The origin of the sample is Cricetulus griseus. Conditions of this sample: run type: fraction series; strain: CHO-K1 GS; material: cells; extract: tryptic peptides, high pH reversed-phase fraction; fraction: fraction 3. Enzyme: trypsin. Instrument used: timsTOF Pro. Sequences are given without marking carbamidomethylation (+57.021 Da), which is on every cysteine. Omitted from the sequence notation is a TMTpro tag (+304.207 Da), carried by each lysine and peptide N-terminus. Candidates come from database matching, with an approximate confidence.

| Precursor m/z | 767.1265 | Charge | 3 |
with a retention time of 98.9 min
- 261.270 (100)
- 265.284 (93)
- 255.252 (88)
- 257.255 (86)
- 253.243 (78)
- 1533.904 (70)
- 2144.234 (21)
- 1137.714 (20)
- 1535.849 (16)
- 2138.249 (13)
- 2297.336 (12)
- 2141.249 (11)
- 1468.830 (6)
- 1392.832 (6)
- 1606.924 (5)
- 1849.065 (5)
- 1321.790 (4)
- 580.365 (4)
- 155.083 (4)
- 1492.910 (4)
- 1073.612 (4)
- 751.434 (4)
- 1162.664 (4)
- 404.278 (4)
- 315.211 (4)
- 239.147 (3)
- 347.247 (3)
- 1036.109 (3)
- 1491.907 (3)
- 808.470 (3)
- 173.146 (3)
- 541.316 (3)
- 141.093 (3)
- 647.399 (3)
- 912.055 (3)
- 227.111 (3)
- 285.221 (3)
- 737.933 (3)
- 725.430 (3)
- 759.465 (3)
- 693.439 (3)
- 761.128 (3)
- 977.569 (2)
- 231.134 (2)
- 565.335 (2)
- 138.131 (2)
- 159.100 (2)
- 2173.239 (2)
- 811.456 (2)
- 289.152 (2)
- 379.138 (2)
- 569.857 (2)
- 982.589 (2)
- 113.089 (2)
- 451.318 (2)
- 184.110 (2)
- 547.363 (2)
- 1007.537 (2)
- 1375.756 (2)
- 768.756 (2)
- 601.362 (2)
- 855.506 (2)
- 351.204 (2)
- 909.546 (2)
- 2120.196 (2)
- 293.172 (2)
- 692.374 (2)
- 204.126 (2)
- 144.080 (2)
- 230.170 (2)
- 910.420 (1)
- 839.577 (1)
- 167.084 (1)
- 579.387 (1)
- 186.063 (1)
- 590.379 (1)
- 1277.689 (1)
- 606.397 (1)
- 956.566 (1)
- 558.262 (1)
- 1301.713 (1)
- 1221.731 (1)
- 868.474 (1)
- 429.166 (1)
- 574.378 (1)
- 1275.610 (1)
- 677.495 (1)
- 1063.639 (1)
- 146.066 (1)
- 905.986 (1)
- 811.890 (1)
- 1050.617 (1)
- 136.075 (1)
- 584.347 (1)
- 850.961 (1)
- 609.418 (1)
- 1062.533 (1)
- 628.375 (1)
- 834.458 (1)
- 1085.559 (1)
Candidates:
  TALKDPGTVDLEK (confidence 0.90)
PTMs: only the fixed ones
Chemical formula: C84[13C]21H178N18[15N]6O31
Mass error: -1.7 ppm
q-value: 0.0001
Protein: MIF4G domain-containing protein (Mif4gd, G3GTE7)
Protein positions: 24-36
Organism: Cricetulus griseus
Identified fragments: {"y1": 451.318, "y2": 580.365, "y3": 693.439, "y4": 808.470, "y8": 1162.664, "y9": 1277.689, "y10 2+": 855.506, "y11 2+": 912.055, "b3": 590.379, "b5": 1137.714, "b8": 1392.832, "b9": 1491.907, "b10": 1606.924, "b12": 1849.065, "b9-NH3 2+": 737.933, "precursor-H2O 3+": 761.128, "b9 isotope": 1492.910}